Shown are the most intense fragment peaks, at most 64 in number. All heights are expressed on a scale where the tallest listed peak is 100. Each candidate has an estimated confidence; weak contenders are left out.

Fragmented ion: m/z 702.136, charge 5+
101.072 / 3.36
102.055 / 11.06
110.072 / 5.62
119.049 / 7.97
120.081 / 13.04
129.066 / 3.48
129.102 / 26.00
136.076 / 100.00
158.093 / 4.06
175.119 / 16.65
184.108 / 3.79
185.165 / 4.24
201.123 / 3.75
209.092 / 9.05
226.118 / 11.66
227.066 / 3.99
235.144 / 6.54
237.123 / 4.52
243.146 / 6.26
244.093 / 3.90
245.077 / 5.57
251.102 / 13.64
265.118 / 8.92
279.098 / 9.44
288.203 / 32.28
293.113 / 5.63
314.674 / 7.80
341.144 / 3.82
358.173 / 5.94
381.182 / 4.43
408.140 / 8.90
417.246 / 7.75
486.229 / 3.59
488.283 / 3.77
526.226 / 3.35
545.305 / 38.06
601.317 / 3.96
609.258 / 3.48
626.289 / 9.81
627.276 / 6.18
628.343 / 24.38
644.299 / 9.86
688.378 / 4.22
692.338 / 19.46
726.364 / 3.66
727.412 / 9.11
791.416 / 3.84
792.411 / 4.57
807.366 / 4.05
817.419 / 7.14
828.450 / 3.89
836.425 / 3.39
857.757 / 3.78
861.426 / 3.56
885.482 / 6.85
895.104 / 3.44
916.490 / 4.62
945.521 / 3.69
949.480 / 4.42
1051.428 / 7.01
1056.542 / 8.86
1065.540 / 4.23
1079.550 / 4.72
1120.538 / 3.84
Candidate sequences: {"NKDQGTYEDYVEGLRVFDKEGNGTVM[+15.9949]GAEIR": "very high"}
PTMs: oxidation on M26
Formula: C149H232N42O54S
Calculated monoisotopic mass: 3505.6420 Da
Backbone bonds with an ion: 16 of 30
Protein match: Myosin light polypeptide 6 (MYL6, P60660)
Residues: 80-110
Measured neutral mass: 3505.644 Da
Order not fixed by the main ion series: N1-K2, G5-T6, Y10-E20, G21-N22, G23-T24
Assignments:
175.119: y1
288.203: y2
417.246: y3
488.283: y4
545.305: y5
692.338: y6
791.416: y7
949.480: y9
1120.538: y11
857.757: y23^3
243.146: b2
358.173: b3
486.229: b4
644.299: b6
807.366: b7
1051.428: b9
526.226: b9^2
158.093: y1-17
628.343: y6-64
727.412: y7-64
885.482: y9-64
1056.542: y11-64
226.118: b2-17
341.144: b3-17
626.289: b6-18
627.276: b6-17
129.066: internal-GA
201.123: internal-TV
227.066: internal-ED-18
237.123: internal-TY-28
244.093: internal-DQ
245.077: internal-ED
251.102: internal-DY-28
265.118: internal-TY
279.098: internal-DY
293.113: internal-YE
408.140: internal-YED
101.072: Q immonium
102.055: E immonium
120.081: F immonium
136.076: Y immonium

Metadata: This one is from Homo sapiens. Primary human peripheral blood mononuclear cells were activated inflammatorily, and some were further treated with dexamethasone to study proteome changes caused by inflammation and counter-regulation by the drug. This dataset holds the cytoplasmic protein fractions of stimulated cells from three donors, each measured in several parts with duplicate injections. Recorded for this sample: material: peripheral blood mononuclear cells; treatment: inflammatory stimulation; extract: cytoplasmic protein fraction; method: Q Exactive, shotgun LC-MS/MS. The peptides come from proteins digested with trypsin. These are HCD spectra.